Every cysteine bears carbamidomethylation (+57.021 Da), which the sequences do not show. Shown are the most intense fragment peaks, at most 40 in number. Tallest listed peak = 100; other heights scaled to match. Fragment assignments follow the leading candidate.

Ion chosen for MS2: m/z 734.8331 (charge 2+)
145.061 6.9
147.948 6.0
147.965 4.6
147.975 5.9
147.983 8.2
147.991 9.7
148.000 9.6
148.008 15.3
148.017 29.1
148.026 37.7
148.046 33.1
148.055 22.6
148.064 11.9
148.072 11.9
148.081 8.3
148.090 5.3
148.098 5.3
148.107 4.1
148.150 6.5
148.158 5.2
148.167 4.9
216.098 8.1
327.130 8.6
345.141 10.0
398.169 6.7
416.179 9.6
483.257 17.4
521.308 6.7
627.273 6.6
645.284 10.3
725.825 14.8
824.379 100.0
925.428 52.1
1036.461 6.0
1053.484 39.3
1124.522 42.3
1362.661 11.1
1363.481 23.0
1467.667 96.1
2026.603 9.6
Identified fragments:
* 145.061 = b2
* 216.098 = b3
* 327.130 = b4-H2O
* 345.141 = b4
* 398.169 = b5-H2O
* 416.179 = b5
* 483.257 = y4
* 645.284 = b7
* 725.825 = p-H2O++
* 824.379 = y7
* 925.428 = y8
* 1036.461 = y9-NH3
* 1053.484 = y9
* 1124.522 = y10
Candidate peptides:
- SGAEAQTPEDSPNR(+10.01) - 99%
Chemical formula: C51[13C]6H91N15[15N]4O26; Matched intensity: 45%; Cleavages seen: 7 of 13; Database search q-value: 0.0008; Taxon: Homo sapiens; Precursor neutral mass: 1467.652 Da

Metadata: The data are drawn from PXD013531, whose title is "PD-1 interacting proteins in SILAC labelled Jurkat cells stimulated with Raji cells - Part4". The sample was sourced from Homo sapiens. Jurkat-PD-1-OST cells mixed with SILAC heavy (Lys8/Arg10) Raji cells plus SEE, lysed in n-dodecyl-β-maltoside, Strep-Tactin affinity purification, trypsin digestion; Orbitrap Fusion Lumos HCD data-dependent acquisition. Conditions of this sample: strain: Jurkat T cells with heavy-labelled Raji B cells; material: PD-1-OST affinity-purified complexes from cell lysate; extract: Strep-Tactin affinity purification. Cleaved with trypsin. The data come from Orbitrap Fusion Lumos. Note that fragments of known charge are reported as if singly charged.